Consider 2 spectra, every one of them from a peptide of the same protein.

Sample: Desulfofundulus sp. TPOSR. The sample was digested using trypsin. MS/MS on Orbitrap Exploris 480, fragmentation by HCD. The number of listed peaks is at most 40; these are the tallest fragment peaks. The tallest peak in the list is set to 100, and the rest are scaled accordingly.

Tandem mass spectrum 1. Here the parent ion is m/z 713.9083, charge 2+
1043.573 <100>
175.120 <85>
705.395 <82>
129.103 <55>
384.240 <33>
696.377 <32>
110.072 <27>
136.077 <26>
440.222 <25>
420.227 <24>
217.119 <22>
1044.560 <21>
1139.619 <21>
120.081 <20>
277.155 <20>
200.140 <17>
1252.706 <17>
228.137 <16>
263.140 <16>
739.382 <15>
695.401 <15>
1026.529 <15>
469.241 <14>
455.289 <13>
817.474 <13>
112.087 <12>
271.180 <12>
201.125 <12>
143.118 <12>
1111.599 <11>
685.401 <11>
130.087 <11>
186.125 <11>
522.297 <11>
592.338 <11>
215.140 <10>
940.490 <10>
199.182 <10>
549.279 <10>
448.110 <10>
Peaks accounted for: 1043.57 y9+, 175.12 y1+, 705.40 prec-NH3++, 384.24 b3+, 1139.62 b10+, 200.14 a2+, 1252.71 b11+, 228.14 b2+, 739.38 b6+, 1026.53 b9+, 112.09 Imm-R-NH3, 271.18 y2-NH3+, 201.13 int(IS), 522.30 y9++
Putative IDs:
#1 NLRPEEISSIIR - 99%

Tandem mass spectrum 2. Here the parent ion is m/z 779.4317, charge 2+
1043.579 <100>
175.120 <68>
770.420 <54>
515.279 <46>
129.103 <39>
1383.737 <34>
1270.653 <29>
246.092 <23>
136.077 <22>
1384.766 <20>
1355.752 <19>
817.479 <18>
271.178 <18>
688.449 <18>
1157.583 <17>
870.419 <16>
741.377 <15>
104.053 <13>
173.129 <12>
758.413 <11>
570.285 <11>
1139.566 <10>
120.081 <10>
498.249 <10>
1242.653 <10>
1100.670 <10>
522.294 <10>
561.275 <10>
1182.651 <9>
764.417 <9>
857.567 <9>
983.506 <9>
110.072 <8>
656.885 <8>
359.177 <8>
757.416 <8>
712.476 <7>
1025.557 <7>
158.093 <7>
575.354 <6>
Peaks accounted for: 1043.58 y9+, 175.12 y1+, 770.42 prec-H2O++, 515.28 b4+, 1383.74 b12+, 1270.65 b11+, 246.09 b2+, 1355.75 a12+, 817.48 y7+, 271.18 y2-NH3+, 870.42 b7+, 741.38 b6+, 104.05 Imm-M, 570.29 b10-H2O++, 1139.57 b10-H2O+, 498.25 b4-NH3+, 1242.65 a11+, 522.29 y9++, 1182.65 y10-NH3+, 983.51 b8+, 656.89 y11++, 359.18 b3+, 158.09 y1-NH3+, 575.35 y5+
Putative IDs:
#1 MNLRPEEISSIIR - 99%

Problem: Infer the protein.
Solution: ATP synthase subunit alpha (atpA, A0A6N7IV09, Desulfofundulus thermobenzoicus).

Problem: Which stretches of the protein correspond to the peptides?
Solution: MNLRPEEISSIIR (1-13), NLRPEEISSIIR (2-13).

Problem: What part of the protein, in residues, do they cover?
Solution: covered=13; length=511 residues; coverage=3%